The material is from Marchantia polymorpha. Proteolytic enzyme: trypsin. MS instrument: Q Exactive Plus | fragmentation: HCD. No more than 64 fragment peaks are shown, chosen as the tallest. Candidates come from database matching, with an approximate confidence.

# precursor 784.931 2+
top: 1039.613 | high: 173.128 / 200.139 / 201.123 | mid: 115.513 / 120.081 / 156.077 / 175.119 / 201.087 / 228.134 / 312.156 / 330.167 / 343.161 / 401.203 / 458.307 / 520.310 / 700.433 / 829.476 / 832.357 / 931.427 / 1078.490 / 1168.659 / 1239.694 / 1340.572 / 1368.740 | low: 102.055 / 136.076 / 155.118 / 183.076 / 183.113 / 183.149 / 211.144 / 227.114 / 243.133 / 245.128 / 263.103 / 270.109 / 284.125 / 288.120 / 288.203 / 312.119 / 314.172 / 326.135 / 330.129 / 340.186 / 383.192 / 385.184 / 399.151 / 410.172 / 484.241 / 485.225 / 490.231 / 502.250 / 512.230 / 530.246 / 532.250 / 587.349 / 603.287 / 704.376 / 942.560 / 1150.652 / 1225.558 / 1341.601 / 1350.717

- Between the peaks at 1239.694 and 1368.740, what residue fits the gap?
  Peak-to-peak difference 129.046; matches glutamate (E), residue mass 129.043.

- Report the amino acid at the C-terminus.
  Arginine (R).

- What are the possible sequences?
  SLEAEPLELEGLIR (secure)

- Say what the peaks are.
  175.119 -> y1, 288.203 -> y2, 458.307 -> y4, 587.349 -> y5, 700.433 -> y6, 829.476 -> y7, 942.560 -> y8, 1039.613 -> y9, 520.310 -> y9^2, 1168.659 -> y10, 1239.694 -> y11, 1368.740 -> y12, 201.123 -> b2, 330.167 -> b3, 401.203 -> b4, 530.246 -> b5, 1150.652 -> y10-H2O, 1350.717 -> y12-H2O, 183.113 -> b2-H2O, 312.156 -> b3-H2O, 383.192 -> b4-H2O, 512.230 -> b5-H2O, 173.128 -> a2, 502.250 -> a5, 183.076 -> EA-H2O internal, 183.149 -> PL-CO internal, 201.087 -> EA internal, 211.144 -> PL internal, 243.133 -> LE internal, 312.119 -> EAE-H2O internal, 314.172 -> LEA internal, 330.129 -> EAE internal, 340.186 -> EPL internal, 102.055 -> E immonium